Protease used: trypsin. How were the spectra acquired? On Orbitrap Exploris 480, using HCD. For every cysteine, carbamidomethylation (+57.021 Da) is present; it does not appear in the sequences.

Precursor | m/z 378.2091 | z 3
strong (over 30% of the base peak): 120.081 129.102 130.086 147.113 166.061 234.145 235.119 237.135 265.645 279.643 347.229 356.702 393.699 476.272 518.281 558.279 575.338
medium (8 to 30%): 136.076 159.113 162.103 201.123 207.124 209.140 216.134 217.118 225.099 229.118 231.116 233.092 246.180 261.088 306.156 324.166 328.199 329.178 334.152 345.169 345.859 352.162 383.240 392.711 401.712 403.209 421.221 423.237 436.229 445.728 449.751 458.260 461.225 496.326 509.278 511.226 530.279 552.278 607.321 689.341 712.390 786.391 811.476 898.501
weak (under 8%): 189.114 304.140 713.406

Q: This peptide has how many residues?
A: A total of 10 residues.

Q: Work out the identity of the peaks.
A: 147.113 = y1 +K; 234.145 = y2 +S; 347.229 = y3 +L; 476.272 = y4 +E; 575.338 = y5 +V; 712.390 = y6 +H; 356.702 = y6^2; 811.476 = y7 +V; 898.501 = y8 +S; 449.751 = y8^2; 518.281 = y9^2 +H; 345.859 = y9^3; 235.119 = b2 +PH; 421.221 = b4 +SV; 558.279 = b5 +H; 279.643 = b5^2; 329.178 = b6^2 +V; 786.391 = b7 +E; 393.699 = b7^2; 129.102 = y1-H2O; 130.086 = y1-NH3; 216.134 = y2-H2O; 217.118 = y2-NH3; 458.260 = y4-H2O; 509.278 = y9-H2O^2; 304.140 = b3-H2O; 403.209 = b4-H2O; 207.124 = a2; 201.123 = internal-LS; 209.140 = internal-VH-CO; 225.099 = internal-HS; 229.118 = internal-VE; 237.135 = internal-VH; 306.156 = internal-HSV-H2O; 324.166 = internal-HSV; 423.237 = internal-SVHV; 461.225 = internal-HSVH

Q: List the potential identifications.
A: PHSVHVELSK
Estimated confidence: secure